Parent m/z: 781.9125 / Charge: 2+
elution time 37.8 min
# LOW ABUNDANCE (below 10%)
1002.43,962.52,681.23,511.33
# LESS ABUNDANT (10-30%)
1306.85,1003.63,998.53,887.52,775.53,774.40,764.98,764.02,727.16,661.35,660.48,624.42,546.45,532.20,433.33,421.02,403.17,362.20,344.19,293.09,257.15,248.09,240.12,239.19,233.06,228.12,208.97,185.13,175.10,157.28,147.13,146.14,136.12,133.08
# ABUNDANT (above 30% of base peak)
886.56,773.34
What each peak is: 136.12: imm Y, 147.13: y1, 239.19: b2-18, 248.09: y2, 257.15: b2, 344.19: y3-18, 362.20: y3, 403.17: b3-17, 433.33: y4, 532.20: b4-17, 546.45: y5, 660.48: y6, 886.56: y8, 887.52: y8 isotope, 1306.85: y11
Proposed sequence: QQYEQLINLANTK
Chance of being right: 0.99
Mods: none | Elemental formula: C68H111N19O23 | Calculated mass: 1561.8100 Da | Error: +0.3 ppm | Share of listed intensity explained: 39% | Backbone bonds with an ion: 8 of 12 | Observed mass: 1561.810 Da | Residues whose order the peaks leave open: Y3-Q5

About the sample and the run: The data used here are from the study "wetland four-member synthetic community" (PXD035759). A four-species synthetic wetland community (cellulolytic fermenter, sulfate reducer, hydrogenotrophic and acetoclastic methanogens) was grown on cellulose for 7 days, with or without daily sulfate addition, to study cross-feeding and the response to sulfate intrusion. Conditions of this sample: organism: Ruminiclostridium cellulolyticum + Desulfovibrio vulgaris + Methanospirillum hungatei + Methanosaeta concilii; strain: H10 + Hildenborough + JF-1 + GP6; material: cells (quad-culture cell pellet); medium: modified VM medium with 10 g/L cellulose. Digestion: trypsin. MS/MS on LTQ Orbitrap Elite, fragmentation by HCD. MS2 resolution: low (0.5 m/z tolerance).